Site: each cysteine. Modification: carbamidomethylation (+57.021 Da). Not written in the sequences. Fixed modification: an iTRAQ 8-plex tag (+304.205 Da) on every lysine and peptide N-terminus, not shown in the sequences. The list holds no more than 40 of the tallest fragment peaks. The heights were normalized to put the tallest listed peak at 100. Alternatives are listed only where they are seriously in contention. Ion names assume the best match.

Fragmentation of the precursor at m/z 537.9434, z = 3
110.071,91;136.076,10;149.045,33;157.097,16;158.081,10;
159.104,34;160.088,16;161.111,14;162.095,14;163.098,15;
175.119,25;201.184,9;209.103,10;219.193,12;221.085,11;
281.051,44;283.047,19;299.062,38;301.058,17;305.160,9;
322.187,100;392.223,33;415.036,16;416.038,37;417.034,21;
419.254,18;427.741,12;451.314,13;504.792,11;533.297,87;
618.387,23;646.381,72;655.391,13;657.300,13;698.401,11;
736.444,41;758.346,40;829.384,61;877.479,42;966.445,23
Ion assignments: H immonium = 110.071 | Y immonium = 136.076 | y1 = 175.119 | int(HA) = 209.103 | y2-NH3 = 305.160 | y2 = 322.187 | b4++ = 392.223 | b1 = 419.254 | b5++ = 427.741 | b2 = 533.297 | a3 = 618.387 | b3 = 646.381 | y5 = 657.300 | y6 = 758.346 | y7 = 829.384 | y8 = 966.445
First choice: NNIHATYGDFR (confident)
Modifications: only the fixed ones
Bond coverage: 8 of 10
Order not shown by the fragments: Y7-D9

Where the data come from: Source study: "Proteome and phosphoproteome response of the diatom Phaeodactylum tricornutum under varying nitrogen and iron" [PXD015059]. organism=Phaeodactylum tricornutum. Sample conditions: material: cells; fraction: fraction 4. The measurements were made on LTQ Orbitrap Velos.